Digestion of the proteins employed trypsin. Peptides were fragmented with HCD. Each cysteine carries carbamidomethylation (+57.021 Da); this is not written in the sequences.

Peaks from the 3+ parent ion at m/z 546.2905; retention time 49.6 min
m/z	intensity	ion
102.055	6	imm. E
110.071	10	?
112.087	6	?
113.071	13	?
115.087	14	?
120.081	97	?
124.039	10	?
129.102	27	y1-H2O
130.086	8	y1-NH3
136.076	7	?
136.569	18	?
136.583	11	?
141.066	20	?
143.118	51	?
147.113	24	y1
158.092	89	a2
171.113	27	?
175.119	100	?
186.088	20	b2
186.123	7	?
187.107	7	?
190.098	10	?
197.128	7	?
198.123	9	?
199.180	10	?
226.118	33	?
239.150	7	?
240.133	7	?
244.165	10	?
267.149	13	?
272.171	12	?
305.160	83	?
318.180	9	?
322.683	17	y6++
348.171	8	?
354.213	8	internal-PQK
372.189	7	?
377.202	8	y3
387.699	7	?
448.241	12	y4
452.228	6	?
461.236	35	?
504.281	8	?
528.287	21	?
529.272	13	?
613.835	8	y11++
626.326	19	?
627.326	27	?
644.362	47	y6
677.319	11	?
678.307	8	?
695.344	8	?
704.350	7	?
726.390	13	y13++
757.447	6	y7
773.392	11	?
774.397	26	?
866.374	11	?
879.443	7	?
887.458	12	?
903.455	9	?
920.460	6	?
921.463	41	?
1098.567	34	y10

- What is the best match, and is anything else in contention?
  #1 NAPQKPEDIPVATEK	0.99

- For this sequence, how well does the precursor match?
  Taking 546.2895 as the calculated m/z, the error equals +1.8 ppm.

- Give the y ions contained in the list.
  y1, y3, y4, y6, y7, y10, y11 and y13.

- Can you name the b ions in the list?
  b2.